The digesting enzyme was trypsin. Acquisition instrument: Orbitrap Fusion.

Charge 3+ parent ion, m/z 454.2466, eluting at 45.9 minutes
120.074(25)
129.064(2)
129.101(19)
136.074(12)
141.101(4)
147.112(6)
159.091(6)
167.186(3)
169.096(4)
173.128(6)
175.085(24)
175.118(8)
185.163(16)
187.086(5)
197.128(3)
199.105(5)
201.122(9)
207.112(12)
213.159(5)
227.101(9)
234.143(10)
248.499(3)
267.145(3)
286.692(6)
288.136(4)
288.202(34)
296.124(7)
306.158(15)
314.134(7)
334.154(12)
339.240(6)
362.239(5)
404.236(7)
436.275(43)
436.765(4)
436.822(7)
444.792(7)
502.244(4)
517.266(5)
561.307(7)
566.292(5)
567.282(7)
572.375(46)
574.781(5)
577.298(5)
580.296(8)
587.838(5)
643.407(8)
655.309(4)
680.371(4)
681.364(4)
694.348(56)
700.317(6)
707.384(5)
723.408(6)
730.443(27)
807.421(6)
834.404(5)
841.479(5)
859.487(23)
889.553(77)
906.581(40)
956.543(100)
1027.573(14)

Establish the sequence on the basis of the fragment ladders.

The neutral mass calculated from the precursor m/z 454.2466 and charge 3+ is 1359.718 Da.

In the y series, reading runs from the C-terminus and begins at water plus a proton (19.018):
y1 147.112: +128.094 = K
y2 234.143: +87.031 = S
y3 362.239: +128.096 = K
y5 572.375: +210.136 = a gap that fits L/I + P (order open)
y6 643.407: +71.032 = A
y7 730.443: +87.036 = S
y8 859.487: +129.044 = E
y9 956.543: +97.056 = P
y10 1027.573: +71.030 = A
The last y ion falls 333.15 short of MH+, which corresponds to a gap that fits F + W (order open)

b series (read from the N-terminus; start 1.007, a proton):
b2 334.154: +333.147 = a gap that fits F + W (order open)
b4 502.244: +168.090 = a gap that fits A + P (order open)

Sequence with mass gaps: (333.147 Da)APESA(210.136 Da)KSK.

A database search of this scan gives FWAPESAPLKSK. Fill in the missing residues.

- FW: calculated 333.148, observed 333.147
- PL: calculated 210.137, observed 210.136
Calculated mass 1359.719 Da; observed 1359.718 Da.

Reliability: 99%
What each peak is: y1-H2O = 129.101 | y1 = 147.112 | imm. W = 159.091 | y2 = 234.143 | y5++ = 286.692 | int(PES-H2O) = 296.124 | a2 = 306.158 | int(PES) = 314.134 | b2 = 334.154 | int(PLK) = 339.240 | y3 = 362.239 | b4 = 502.244 | y5 = 572.375 | y6 = 643.407 | y7 = 730.443 | y8-H2O = 841.479 | y8 = 859.487 | y9 = 956.543 | y10 = 1027.573